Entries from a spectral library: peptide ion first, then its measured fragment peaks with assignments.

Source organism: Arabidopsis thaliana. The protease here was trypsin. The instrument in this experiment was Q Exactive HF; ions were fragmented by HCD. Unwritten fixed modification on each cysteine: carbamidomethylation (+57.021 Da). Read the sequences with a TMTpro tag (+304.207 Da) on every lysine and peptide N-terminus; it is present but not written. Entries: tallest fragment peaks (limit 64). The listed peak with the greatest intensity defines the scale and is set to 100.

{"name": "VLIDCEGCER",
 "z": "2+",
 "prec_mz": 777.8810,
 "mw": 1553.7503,
 "mass_to_charge": [102.055,110.071,112.087,113.898,120.081,136.075,158.092,173.149,175.119,197.128,230.170,232.176,266.148,283.175,287.133,301.772,304.160,305.214,326.181,376.285,380.226,388.288,404.283,406.260,418.296,423.234,434.254,440.260,451.319,504.187,517.364,521.213,532.338,630.446,635.332,635.401,645.421,691.359,732.455,745.474,746.407,748.411,759.451,793.265,810.285,877.461,892.428,908.288,925.321,1038.396,1043.471,1105.573,1151.497,1325.613,1380.619,1382.621,1394.619,1395.652,1396.652,1397.657,1398.656,1399.660,1399.822,1400.664],
 "intensity": [9.3,11.4,12.8,8.0,13.5,28.2,11.6,10.4,92.0,7.6,49.1,20.1,15.1,9.8,7.7,18.1,11.1,51.2,10.3,17.9,21.6,8.3,41.6,9.0,7.6,75.1,26.6,41.0,59.9,8.3,21.3,44.1,12.7,8.9,10.2,19.3,10.7,8.5,16.5,19.4,9.2,8.6,10.2,10.8,100.0,8.5,7.7,10.7,15.9,8.6,12.1,15.7,20.0,13.0,8.2,12.7,46.0,22.1,30.4,30.5,42.8,55.0,9.5,60.8],
 "assignment": ["immonium E","","immonium R-NH3","","","","y1-NH3","","y1","","","","","","y2-NH3","","y2","cleaved tag","","a1","","","b1","","","","","","","y4-NH3","b2","y4","","b3","","","","","","b4","","","","y6-NH3","y6","","","y7-NH3","y7","y8","","","y9","","b9","","","","","","","","",""]}
Probability: 0.99

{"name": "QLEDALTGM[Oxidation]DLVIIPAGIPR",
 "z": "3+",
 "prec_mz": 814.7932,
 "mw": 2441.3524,
 "mass_to_charge": [102.055,120.081,136.076,169.097,175.119,188.038,205.064,212.139,213.160,215.139,226.119,229.118,230.170,245.077,255.145,256.093,263.070,272.172,305.214,305.687,306.112,311.207,320.091,338.204,339.203,357.140,376.154,395.717,403.128,404.283,421.138,431.235,433.273,442.277,451.320,452.286,487.777,513.315,529.295,534.223,538.302,546.357,557.807,593.340,610.367,665.844,675.399,688.837,723.451,790.426,833.467,836.534,860.460,861.463,863.480,935.603,946.552,974.546,1048.689,1057.585,1075.594,1132.643,1163.715,1303.773],
 "intensity": [5.7,11.5,8.6,4.9,10.6,5.0,11.0,4.5,5.4,4.6,15.4,4.4,7.9,4.7,24.7,7.2,17.1,26.9,8.2,4.9,6.1,16.2,32.3,5.2,15.6,6.1,5.0,10.7,5.0,6.0,39.6,14.2,30.5,8.0,18.2,6.3,5.0,6.2,8.9,9.5,11.7,22.9,12.3,6.5,100.0,4.7,18.5,10.2,42.8,61.5,5.2,85.0,5.0,82.5,4.9,49.1,6.9,51.7,11.5,7.8,19.1,5.6,10.4,5.1],
 "assignment": ["immonium E","","","int. PA","y1","","int. GM[Oxidation]","","int. LV","int. LT","int. PAG","int. DL","","int. ED","y2-NH3","","int. M[Oxidation]D","y2","cleaved tag","y6²⁺","int. TGM[Oxidation]","","int. GM[Oxidation]D","","int. IPAG","","int. M[Oxidation]DL","","","","int. TGM[Oxidation]D","","b1","y4","","","","y5","","","","b2","","y6-NH3","y6","","b3","","y7","b4","a5","y8","","b5","","y9","a6","b6","y10","b7-H2O","b7","","y11","y13-CH4SO"]}
Probability: 0.99

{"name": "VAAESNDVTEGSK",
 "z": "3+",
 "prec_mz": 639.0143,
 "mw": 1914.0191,
 "mass_to_charge": [102.055,110.072,136.076,158.092,175.119,187.108,199.071,201.087,202.082,203.103,230.077,230.170,231.098,232.177,258.054,300.082,305.214,317.109,319.194,321.156,338.204,347.262,375.257,376.287,388.288,404.283,424.287,447.231,451.320,452.282,475.320,487.250,496.254,517.369,526.245,527.248,538.352,546.357,577.362,589.792,595.373,606.378,632.394,635.880,675.400,706.405,710.341,724.416,744.421,761.435,762.434,807.435,822.375,825.464,863.957,876.476,974.474,991.501,1116.528,1117.535,1118.544,1119.545,1120.547,1121.549],
 "intensity": [43.0,33.4,35.1,7.3,31.2,9.3,8.2,7.7,14.7,23.0,12.2,59.2,17.6,17.3,8.8,13.9,37.4,29.7,20.2,6.9,7.5,50.1,18.7,17.8,13.9,80.0,9.7,15.0,70.7,25.5,70.9,9.5,22.8,7.5,21.9,25.7,39.1,90.2,8.8,7.6,100.0,15.8,21.7,6.9,91.5,11.4,9.3,38.1,16.7,14.8,29.6,8.4,6.8,48.7,11.8,10.9,7.2,81.1,7.5,7.6,9.5,19.7,29.7,34.8],
 "assignment": ["immonium E","","","","","","","int. AE","int. SN","int. TE-CO","int. ND","","int. TE","","","","cleaved tag","int. SND","","","","","","a1","","b1","","","y1","","b2","","","","","","y2","b3","y3-H2O","","y3","","","","b4","y4-H2O","","y4","b5-H2O","","b5","","","y5","","b6","b7-NH3","b7","","","","","",""]}
Probability: 0.99

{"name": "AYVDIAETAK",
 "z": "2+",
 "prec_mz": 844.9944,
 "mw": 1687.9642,
 "mass_to_charge": [136.076,173.150,175.119,230.171,232.177,305.214,335.696,348.257,362.236,375.247,376.252,378.166,388.288,390.303,418.299,450.318,451.320,475.320,505.331,511.321,522.358,533.324,539.316,564.405,588.332,588.406,610.390,614.385,617.396,623.405,638.384,659.442,677.488,703.430,731.426,752.453,753.409,800.410,816.515,823.485,838.502,866.494,914.455,936.568,937.530,1013.519,1051.596,1066.573,1102.681,1126.611,1149.611,1150.667,1167.622,1220.652,1238.662,1313.729,1459.807,1515.851,1516.857,1529.844,1530.870,1531.863,1532.863,1533.865],
 "intensity": [4.5,8.8,5.8,65.8,10.5,44.1,6.4,19.0,11.6,4.6,75.5,5.8,10.0,6.6,19.0,5.0,62.9,10.8,13.5,11.5,25.8,4.5,47.1,9.6,12.4,5.8,6.8,6.7,6.0,30.9,24.9,7.1,6.8,6.9,28.4,18.6,100.0,6.3,6.8,32.5,5.9,35.1,8.1,21.3,26.6,8.2,16.9,21.4,5.1,6.1,6.8,9.6,11.3,5.3,4.7,8.7,5.6,5.4,6.2,7.6,9.2,16.3,24.0,38.6],
 "assignment": ["immonium Y","","","","","cleaved tag","","a1","","","b1","int. YVD","","","","","y1","","y2-NH3","a2","y2","","b2","","","","a3","","","y3","b3","","","","","y4","b4","","","y5","a5","b5","","y6","b6","","y7","b7","","","b8-H2O","y8","b8","b9-H2O","b9","y9","","","","","","","",""]}
Probability: 0.99

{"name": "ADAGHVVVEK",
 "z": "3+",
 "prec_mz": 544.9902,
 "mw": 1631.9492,
 "mass_to_charge": [101.072,102.056,110.072,136.076,167.093,171.149,173.150,175.119,195.088,199.145,209.140,227.103,230.170,232.177,237.135,238.130,266.125,305.214,320.691,334.688,341.146,356.707,364.203,364.705,376.252,378.200,378.702,388.288,391.709,392.246,414.238,414.278,428.236,434.257,436.263,442.273,451.320,457.252,477.771,491.279,491.316,508.343,534.323,538.353,562.314,562.353,580.363,591.340,618.334,619.336,621.424,679.431,690.410,728.401,756.396,778.500,877.569,927.563,928.563,929.569,930.572,931.574,932.578,934.559],
 "intensity": [1.5,1.5,100.0,5.1,4.3,3.5,1.2,1.7,1.5,2.0,2.2,1.3,11.6,2.7,1.2,2.5,3.6,8.6,1.3,2.1,1.9,1.3,2.0,38.8,3.6,2.0,40.0,3.5,3.4,2.5,3.0,2.6,6.2,2.1,2.0,8.5,18.0,1.8,1.4,15.8,2.6,4.1,1.1,4.0,9.0,1.3,13.3,2.0,4.2,71.3,1.5,12.3,1.2,3.2,5.6,9.1,1.5,1.8,2.4,2.6,3.9,4.8,5.4,1.6],
 "assignment": ["","immonium E","immonium H","","int. GH-CO","int. VV-CO","","","int. GH","int. VV","int. HV-CO","","","","int. HV","","int. AGH","cleaved tag","","","","","","","b1","","b5²⁺","","","","","","b6²⁺","","","","y1","","b7²⁺","b2","","","a3","","b3","y2-H2O","y2","a4","","b4","","y3","","a5","b5","y4","y5","","","","","","",""]}
Probability: 0.99

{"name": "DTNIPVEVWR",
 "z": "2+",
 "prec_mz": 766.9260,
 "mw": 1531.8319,
 "mass_to_charge": [101.072,102.056,104.053,110.072,112.087,116.071,120.081,136.076,158.093,159.092,169.134,175.119,185.092,197.129,201.123,213.087,216.098,230.171,232.177,288.203,300.119,305.214,312.156,323.225,326.172,344.172,361.199,388.289,404.283,418.299,420.241,425.240,451.320,452.280,460.267,550.389,564.404,581.326,604.362,635.332,637.421,720.422,724.455,729.391,748.416,785.431,824.405,842.421,898.514,1012.556,1073.582,1089.489,1113.605,1228.640,1303.683,1357.692,1358.695,1359.693,1360.699,1372.711,1373.706,1375.715,1376.717,1377.722],
 "intensity": [8.1,8.6,12.4,18.3,8.3,8.4,24.2,24.7,13.8,20.6,16.0,81.4,9.9,21.4,6.4,37.1,8.5,50.5,14.3,10.9,8.5,42.4,7.0,6.5,40.9,21.6,13.7,14.3,7.9,7.1,35.3,18.5,83.2,9.5,35.9,11.8,6.6,7.2,8.1,51.7,6.4,22.7,11.2,9.2,59.4,43.9,6.3,10.8,14.3,9.0,9.7,8.9,81.3,7.5,10.1,7.0,11.9,13.9,16.4,21.1,36.0,50.9,75.6,100.0],
 "assignment": ["","immonium E","","","immonium R-NH3","","","","y1-NH3","immonium W","","y1","","","","","","","","","","cleaved tag","","","int. PVE","y2-NH3","y2","","","","b1","int. PVEV","","","y3","","","","","b3","","a4","","","b4","y6","","","y7","y8","b7","","y9","","","","","","","","","","",""]}
Probability: 0.99